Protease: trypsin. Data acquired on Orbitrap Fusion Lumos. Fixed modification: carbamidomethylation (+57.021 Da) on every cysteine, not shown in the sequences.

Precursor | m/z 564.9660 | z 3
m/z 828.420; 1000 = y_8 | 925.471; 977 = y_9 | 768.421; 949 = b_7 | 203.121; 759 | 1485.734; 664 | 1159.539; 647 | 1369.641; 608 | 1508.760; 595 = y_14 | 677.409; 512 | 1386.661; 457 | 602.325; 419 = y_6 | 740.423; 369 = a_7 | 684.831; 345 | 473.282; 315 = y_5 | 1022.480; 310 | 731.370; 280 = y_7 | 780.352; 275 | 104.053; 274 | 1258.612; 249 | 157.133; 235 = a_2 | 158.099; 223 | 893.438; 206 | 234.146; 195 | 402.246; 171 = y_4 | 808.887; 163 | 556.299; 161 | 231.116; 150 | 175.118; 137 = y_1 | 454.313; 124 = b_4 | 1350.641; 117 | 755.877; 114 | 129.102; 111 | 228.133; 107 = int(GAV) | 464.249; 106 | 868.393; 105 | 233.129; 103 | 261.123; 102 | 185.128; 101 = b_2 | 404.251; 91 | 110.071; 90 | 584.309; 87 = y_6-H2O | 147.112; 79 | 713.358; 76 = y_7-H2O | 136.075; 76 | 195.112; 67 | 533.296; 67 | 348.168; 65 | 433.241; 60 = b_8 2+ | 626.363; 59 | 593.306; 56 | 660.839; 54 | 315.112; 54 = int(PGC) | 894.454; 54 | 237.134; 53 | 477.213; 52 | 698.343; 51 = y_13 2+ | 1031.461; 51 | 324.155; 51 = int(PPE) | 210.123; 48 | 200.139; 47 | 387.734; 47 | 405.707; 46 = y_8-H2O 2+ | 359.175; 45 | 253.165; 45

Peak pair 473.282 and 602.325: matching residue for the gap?
The distance between the peaks is 129.043, which fits the residue mass of glutamate (E), 129.043.

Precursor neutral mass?
Multiplying (m/z − 1.00728) by 3 gives a neutral mass of 1691.876 Da.

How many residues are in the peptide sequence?
A total of 16 residues.

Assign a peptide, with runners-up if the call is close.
{"ALLRPGCPPEEAGAVR": "99%"}

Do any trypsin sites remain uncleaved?
Count: 0.

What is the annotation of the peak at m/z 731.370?
The signal at m/z 731.370 is annotated y_7: the last 7 residues (EEAGAVR), charge 1+.

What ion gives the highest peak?
The annotation at m/z 828.420 is y_8, which stands for the last 8 residues (PEEAGAVR), charge 1+.

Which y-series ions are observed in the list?
y1, y4, y5, y6, y7, y8, y9, y13 and y14.